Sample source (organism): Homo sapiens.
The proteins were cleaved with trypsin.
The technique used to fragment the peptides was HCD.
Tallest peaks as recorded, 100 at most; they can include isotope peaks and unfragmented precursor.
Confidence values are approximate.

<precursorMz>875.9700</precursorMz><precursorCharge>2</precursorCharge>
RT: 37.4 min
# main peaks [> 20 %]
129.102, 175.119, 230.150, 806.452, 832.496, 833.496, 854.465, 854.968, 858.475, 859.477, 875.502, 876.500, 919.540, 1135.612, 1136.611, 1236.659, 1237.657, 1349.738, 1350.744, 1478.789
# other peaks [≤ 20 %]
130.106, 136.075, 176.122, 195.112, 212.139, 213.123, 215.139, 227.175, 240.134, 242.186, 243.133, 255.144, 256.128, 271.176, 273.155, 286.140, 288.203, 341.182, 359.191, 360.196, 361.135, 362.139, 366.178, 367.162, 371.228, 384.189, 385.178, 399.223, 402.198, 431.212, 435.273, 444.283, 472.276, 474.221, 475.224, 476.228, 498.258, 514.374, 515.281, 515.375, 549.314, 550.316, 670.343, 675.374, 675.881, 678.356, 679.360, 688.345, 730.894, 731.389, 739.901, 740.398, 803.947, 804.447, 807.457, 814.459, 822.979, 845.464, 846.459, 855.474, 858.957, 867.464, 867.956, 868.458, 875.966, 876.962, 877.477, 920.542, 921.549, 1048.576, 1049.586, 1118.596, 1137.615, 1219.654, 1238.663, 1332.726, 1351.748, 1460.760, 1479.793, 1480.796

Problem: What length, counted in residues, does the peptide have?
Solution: 14 residues in total.

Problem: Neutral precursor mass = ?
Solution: Taking the proton mass 1.00728 off the m/z and then multiplying by 2 gives 1749.925 Da.

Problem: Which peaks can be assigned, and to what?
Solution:
y1	175.119
y1+i	176.122
int LT	215.139
int LK	242.186
int EL	243.133
b2-H2O	255.144
b2-NH3	256.128
y2-NH3	271.176
b2	273.155
y2	288.203
int KEL	371.228
b3-H2O	384.189
b3	402.198
int ELTS	431.212
y3	435.273
int KELT	472.276
b4-NH3	498.258
b4	515.281
y4	549.314
y4+i	550.316
y11(2+)	675.374
y11(2+)+i	675.881
y5	678.356
y5+i	679.360
y12-H2O(2+)	730.894
y12(2+)	739.901
y12(2+)+i	740.398
y13(2+)	803.947
y13(2+)+i	804.447
y6	806.452
y6+i	807.457
precursor-NH3(2+)	867.464
precursor(2+)	875.966
y7	919.540
y7+i	920.542
y7+2i	921.549
y8	1048.576
y8+i	1049.586
y9-NH3	1118.596
y9	1135.612
y9+i	1136.611
y9+2i	1137.615
y10	1236.659
y10+i	1237.657
y10+2i	1238.663
y11-NH3	1332.726
y11	1349.738
y11+i	1350.744
y11+2i	1351.748
y12-H2O	1460.760
y12	1478.789
y12+i	1479.793
y12+2i	1480.796

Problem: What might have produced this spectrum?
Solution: (carb)-TKELTSELKENFIR - 99%

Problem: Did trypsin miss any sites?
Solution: 2; cleavage was missed after K2 and K9.